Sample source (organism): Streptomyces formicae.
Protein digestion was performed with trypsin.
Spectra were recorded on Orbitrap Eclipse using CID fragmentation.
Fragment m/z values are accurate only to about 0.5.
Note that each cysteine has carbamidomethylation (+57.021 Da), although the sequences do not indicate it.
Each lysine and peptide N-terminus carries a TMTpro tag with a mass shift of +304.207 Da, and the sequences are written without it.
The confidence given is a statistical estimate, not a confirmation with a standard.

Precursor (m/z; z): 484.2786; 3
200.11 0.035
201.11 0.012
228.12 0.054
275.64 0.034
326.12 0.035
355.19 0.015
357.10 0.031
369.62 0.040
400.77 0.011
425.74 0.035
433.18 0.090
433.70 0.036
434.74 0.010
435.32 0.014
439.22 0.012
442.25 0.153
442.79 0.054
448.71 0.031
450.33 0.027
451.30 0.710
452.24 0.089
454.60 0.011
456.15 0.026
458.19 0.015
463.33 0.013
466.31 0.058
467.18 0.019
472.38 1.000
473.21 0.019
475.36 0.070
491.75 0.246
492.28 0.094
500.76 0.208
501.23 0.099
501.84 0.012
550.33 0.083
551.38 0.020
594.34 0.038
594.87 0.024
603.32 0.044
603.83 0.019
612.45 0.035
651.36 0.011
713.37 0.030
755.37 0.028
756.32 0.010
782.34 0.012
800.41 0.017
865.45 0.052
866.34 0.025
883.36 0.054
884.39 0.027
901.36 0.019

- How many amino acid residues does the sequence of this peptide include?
  It has 8 residues.

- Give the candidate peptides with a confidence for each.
  #1 ASSYSTVK: 0.90

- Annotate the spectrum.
  357.10: b4 2+, 433.18: y1-H2O, 442.25: b6-H2O 2+ or y5-H2O 2+, 451.30: y1 or y5 2+, 491.75: b7-H2O 2+, 500.76: b7 2+, 550.33: y2 or b3, 713.37: b4

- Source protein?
  Calcium-binding protein (KY5_3621c, A0A291QAC4), residues 224 to 231.

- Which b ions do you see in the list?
  b4 and b7.

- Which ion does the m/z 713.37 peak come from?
  The peak at m/z 713.37 belongs to b4, i.e. the first 4 residues (ASSY), charge 1+.